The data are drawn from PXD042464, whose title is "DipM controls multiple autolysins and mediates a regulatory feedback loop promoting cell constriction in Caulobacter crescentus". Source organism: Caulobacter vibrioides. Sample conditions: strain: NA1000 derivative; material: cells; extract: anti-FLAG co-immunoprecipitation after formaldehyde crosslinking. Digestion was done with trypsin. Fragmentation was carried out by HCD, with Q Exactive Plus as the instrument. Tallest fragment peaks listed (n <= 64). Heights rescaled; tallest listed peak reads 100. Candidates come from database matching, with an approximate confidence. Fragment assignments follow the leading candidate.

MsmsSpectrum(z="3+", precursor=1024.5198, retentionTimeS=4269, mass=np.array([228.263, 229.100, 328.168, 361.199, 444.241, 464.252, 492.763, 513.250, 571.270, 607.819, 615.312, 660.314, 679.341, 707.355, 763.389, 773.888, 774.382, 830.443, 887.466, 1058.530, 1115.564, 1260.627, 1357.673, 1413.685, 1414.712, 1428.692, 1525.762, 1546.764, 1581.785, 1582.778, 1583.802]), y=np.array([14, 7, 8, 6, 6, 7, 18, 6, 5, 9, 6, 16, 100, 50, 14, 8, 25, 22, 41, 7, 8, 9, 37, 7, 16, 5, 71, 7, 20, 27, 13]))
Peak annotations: 361.199 [y2] | 1260.627 [y11] | 1357.673 [y12] | 679.341 [y12^2+] | 1525.762 [y14] | 763.389 [y14^2+] | 774.382 [b7] | 887.466 [b8] | 444.241 [b8^2+] | 492.763 [b9^2+] | 1115.564 [b10] | 607.819 [b11^2+] | 1546.764 [b14] | 773.888 [b14^2+] | 229.100 [internal PM] | 328.168 [internal PMV] | 464.252 [internal PAPPT] | 513.250 [internal PMVAN] | 660.314 [internal PMVANF]
Putative peptide: (cam)-KGMDTLALPMVANFPAPPTEEASTAIWR
Chance of being right: 20%
Alternatives: KGM(cam)DTLALPMVANFPAPPTEEASTAIWR, probability 10%; KGMD(cam)TLALPMVANFPAPPTEEASTAIWR, probability 5%
Measured neutral mass: 3070.538 Da